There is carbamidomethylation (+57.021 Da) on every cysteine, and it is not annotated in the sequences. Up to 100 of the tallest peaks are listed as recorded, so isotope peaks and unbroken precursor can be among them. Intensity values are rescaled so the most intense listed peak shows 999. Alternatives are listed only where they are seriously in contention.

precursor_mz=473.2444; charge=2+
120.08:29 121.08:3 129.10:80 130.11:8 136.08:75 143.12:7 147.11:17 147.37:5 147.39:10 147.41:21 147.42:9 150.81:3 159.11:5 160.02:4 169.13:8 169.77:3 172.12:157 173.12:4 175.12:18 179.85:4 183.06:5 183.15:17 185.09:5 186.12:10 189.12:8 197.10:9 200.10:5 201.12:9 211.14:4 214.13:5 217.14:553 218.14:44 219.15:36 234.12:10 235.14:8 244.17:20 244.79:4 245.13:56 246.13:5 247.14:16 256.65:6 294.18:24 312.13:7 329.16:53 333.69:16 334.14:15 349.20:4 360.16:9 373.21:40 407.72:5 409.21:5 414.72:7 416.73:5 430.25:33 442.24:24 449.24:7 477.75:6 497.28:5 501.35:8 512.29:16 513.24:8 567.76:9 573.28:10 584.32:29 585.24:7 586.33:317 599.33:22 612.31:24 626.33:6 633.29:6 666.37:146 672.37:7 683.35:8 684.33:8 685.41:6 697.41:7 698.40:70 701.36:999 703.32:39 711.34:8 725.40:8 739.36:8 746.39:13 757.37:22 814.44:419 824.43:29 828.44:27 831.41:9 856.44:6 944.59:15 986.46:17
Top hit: MLDGRPSVA, near certain
Modifications: none | Theoretical neutral mass: 944.4750 Da | Bonds covered: 6 of 8 | Measured neutral mass: 944.474 Da
Assigned peaks: 189.12: y2+ +VA, 373.21: y4+ +PS, 586.33: y6+ +GR, 701.36: y7+ +D, 814.44: y8+ +L, 245.13: b2+ +ML, 360.16: b3+ +D, 573.28: b5+ +GR, 757.37: b7+ +PS, 856.44: b8+ +V, 683.35: y7-H2O+, 684.33: y7-NH3+, 739.36: b7-H2O+, 217.14: a2+, 828.44: a8+, 185.09: internal-PS, 214.13: internal-GR, 329.16: internal-DGR, 442.24: internal-LDGR, 218.14: a2+ M+1, 246.13: b2+ M+1

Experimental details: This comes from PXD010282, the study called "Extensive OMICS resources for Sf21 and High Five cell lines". The study covers Spodoptera frugiperda and Trichoplusia ni. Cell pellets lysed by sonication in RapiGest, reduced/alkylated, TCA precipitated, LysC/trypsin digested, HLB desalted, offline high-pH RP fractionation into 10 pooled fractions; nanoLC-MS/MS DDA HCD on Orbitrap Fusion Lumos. Digestion of the proteins employed trypsin. Processing: isotope clusters collapsed and converted to charge 1; other peaks left as measured.